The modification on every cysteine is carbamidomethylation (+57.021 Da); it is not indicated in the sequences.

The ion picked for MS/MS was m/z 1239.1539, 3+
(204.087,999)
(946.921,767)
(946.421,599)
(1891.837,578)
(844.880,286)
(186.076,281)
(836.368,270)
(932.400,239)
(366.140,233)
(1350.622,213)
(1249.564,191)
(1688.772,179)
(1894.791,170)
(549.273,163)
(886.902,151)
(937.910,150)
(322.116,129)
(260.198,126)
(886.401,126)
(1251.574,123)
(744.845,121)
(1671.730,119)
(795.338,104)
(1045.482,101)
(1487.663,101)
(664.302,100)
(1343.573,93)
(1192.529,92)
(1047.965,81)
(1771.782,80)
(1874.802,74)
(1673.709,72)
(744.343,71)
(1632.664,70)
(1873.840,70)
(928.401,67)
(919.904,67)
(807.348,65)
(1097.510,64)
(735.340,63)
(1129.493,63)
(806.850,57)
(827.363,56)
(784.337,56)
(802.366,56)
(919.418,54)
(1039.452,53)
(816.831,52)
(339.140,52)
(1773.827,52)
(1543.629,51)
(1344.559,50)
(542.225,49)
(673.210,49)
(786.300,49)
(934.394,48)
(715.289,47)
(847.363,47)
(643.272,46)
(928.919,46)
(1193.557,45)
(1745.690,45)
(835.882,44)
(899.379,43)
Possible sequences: {"SN[Glycan:HexNAc2Hex10]HTGFLHMDCEIK": "90%"}
Backbone bonds with an ion: 10 of 13; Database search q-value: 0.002; Protein: Inactive rhomboid protein 2 (RHBDF2, Q6PJF5); Protein positions: 583-596; Protein's organism: Homo sapiens; Precursor neutral mass: 3714.440 Da; Stretches of unproven order: S1-N2, C11-E12, I13-K14
Fragment ions: oxonium HexNAc (204.087); Y1++ isotope (946.921); Y1++ (946.421); Y1 (1891.837); Y0++ (844.880); oxonium HexNAc-H2O (186.076); y7 (932.400); oxonium HexHexNAc (366.140); y11 (1350.622); y10 (1249.564); Y0 (1688.772); y4 (549.273); b3-NH3 (322.116); y2 (260.198); y12++ isotope (744.845); y6 (795.338); y8 (1045.482); y12 (1487.663); y5 (664.302); y9 (1192.529); Y2++ (1047.965); y12++ (744.343); y12-H2O++ (735.340); b3 (339.140); b12++ (715.289)

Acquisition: Biological source: Homo sapiens. Recorded for this sample: material: cells (anti-HA immunoprecipitate); genotype: HA-iRhom2 wild type; treatment: KRAS G12V expression; medium: DMEM high glucose with 10% FBS; extract: anti-HA pull-down, on-bead tryptic digest. Enzyme used for proteolysis: trypsin. Instrument used: Q Exactive. Fragmentation used: HCD.